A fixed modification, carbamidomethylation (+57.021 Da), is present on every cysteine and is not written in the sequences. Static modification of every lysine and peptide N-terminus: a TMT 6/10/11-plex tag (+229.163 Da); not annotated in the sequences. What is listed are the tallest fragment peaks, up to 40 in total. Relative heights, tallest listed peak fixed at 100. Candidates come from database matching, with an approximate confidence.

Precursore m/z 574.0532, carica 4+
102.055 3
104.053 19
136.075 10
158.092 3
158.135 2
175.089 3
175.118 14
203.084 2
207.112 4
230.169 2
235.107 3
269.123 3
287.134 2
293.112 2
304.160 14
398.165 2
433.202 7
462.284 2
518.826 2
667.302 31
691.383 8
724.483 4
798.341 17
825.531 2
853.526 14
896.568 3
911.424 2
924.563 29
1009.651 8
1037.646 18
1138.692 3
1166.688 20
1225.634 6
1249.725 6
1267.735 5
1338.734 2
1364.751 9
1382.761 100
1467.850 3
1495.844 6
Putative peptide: KHEAIETDIMAYEER
Probability correct: 0.99
Alternative assignments: none in contention
Mods: only the fixed ones | Calculated mass: 2292.1826 Da | Cleavages seen: 12 of 14 | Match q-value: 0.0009 | Taxon: Nematostella vectensis | Neutral mass: 2292.184 Da
Peak annotations:
- imm. E, 102.055
- imm. M, 104.053
- imm. Y, 136.075
- y1-NH3, 158.092
- int MA-CO, 175.089
- y1, 175.118
- int MA, 203.084
- int AY-CO, 207.112
- whole tag, 230.169
- int AY, 235.107
- y2-NH3, 287.134
- int YE, 293.112
- y2, 304.160
- y3, 433.202
- y5, 667.302
- b2, 724.483
- y6, 798.341
- a3, 825.531
- b3, 853.526
- a4, 896.568
- y7, 911.424
- b4, 924.563
- a5, 1009.651
- b5, 1037.646
- a6, 1138.692
- b6, 1166.688
- b7-H2O, 1249.725
- b7, 1267.735
- b8-H2O, 1364.751
- b8, 1382.761
- a9, 1467.850
- b9, 1495.844

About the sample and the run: Organism of origin: Nematostella vectensis. Sample details: material: decellularized mesoglea (extracellular matrix). Digestion of the proteins employed trypsin. Spectrometer: Q Exactive.